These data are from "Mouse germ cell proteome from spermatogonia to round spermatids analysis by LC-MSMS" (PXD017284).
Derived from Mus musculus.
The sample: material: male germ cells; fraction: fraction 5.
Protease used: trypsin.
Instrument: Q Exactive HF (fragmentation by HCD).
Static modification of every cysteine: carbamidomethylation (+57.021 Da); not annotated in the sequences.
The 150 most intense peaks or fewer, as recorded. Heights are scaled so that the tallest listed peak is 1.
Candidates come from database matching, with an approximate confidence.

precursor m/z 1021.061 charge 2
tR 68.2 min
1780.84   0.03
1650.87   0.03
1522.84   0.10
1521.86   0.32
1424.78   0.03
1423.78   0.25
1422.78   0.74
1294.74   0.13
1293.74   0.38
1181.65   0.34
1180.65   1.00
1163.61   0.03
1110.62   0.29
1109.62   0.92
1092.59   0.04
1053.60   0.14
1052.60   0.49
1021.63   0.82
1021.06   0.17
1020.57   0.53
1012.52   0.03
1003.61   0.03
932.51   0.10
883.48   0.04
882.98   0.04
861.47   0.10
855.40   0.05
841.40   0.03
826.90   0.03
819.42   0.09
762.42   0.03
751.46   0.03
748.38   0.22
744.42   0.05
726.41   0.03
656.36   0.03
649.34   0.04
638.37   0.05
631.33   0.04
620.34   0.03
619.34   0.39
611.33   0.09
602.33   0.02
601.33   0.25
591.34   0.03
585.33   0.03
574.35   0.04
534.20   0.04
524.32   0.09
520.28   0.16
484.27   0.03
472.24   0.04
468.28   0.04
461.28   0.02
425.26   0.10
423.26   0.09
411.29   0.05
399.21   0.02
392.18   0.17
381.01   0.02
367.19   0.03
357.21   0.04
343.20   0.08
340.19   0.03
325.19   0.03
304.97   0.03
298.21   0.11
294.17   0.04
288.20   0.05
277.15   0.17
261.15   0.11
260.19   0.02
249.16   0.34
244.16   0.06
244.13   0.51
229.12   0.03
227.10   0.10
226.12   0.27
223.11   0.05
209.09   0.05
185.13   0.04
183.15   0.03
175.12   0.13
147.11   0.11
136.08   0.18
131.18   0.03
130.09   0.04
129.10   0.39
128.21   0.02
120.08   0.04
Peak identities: 175.12 y(1); 288.20 y(2); 425.26 y(3); 638.37 y(5); 751.46 y(6); 1052.60 y(9); 1109.62 y(10); 1180.65 y(11); 1293.74 y(12); 1422.78 y(13); 1521.86 y(14); 882.98 y(16) 2+; 277.15 b(2); 392.18 b(3); 520.28 b(4); 619.34 b(5); 748.38 b(6); 861.47 b(7); 932.51 b(8); 1092.59 y(10)-NH3; 601.33 b(5)-H2O; 249.16 a(2); 1021.06 precursor 2+; 185.13 IA internal; 226.12 AGP internal; 229.12 ID internal; 244.13 DK internal; 343.20 DKV internal; 357.21 IDK internal; 472.24 DKVE internal; 120.08 F immonium; 136.08 Y immonium; 620.34 b(5) isotope; 883.48 y(16) 2+ isotope; 1053.60 y(9) isotope; 1110.62 y(10) isotope; 1181.65 y(11) isotope; 1294.74 y(12) isotope; 1423.78 y(13) isotope; 1424.78 y(13) 2nd isotope
Ranked matches:
1. YIDKVEIAGPGFINVHLR - confident, 99%
Formula: C95H149N25O25
Calculated mass: 2040.1156 Da
Backbone bonds with an ion: 13 of 17
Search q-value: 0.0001
Observed mass: 2040.107 Da